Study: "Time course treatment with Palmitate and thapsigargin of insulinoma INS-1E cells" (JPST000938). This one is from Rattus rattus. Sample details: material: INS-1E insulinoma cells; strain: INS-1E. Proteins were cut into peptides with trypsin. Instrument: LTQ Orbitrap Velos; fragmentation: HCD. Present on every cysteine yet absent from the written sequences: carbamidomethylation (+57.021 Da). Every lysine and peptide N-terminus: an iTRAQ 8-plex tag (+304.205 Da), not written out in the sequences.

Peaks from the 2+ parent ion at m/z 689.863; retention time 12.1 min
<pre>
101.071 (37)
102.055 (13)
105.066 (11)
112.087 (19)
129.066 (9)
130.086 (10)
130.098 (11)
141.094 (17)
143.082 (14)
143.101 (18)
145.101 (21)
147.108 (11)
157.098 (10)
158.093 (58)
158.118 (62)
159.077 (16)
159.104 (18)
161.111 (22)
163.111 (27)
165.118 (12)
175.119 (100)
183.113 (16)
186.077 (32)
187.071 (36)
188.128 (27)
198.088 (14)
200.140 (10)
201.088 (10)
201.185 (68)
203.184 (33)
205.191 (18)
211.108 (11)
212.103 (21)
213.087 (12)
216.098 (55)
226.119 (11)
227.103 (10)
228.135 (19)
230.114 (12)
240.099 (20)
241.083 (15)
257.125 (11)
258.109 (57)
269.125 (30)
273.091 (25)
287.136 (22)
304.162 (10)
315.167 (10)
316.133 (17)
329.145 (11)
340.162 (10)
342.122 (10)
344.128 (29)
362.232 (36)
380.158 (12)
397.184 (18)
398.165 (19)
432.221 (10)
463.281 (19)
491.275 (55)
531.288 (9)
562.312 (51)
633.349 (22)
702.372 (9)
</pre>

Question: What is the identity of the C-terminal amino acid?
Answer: That is arginine (R).

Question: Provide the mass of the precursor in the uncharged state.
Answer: 1377.711 Da. Working: subtract the proton mass 1.00728 from the m/z, then multiply by 2.

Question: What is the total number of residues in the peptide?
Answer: Number of residues: 10.

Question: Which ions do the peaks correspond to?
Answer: 175.119 = y1 +R, 304.162 = y2 +E, 432.221 = y3 +Q, 531.288 = y4 +V, 362.232 = b1 +G, 491.275 = b2 +E, 562.312 = b3 +A, 633.349 = b4 +A, 158.093 = y1-NH3, 287.136 = y2-NH3, 702.372 = b5-H2O, 463.281 = a2, 212.103 = internal AAS-H2O, 230.114 = internal AAS, 315.167 = internal SQV, 101.071 = imm Q, 102.055 = imm E, 112.087 = imm R-NH3

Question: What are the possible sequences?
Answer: GEAASQVQER
Confidence: high
Also possible: none found

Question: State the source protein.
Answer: Dystonin (Dst, A0A8I5ZQD4, Rattus norvegicus), residues 5845 to 5854 (not unique: other genes encoding it, 1).

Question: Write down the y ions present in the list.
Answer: y1, y2, y3 and y4.

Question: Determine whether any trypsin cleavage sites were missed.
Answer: None were missed.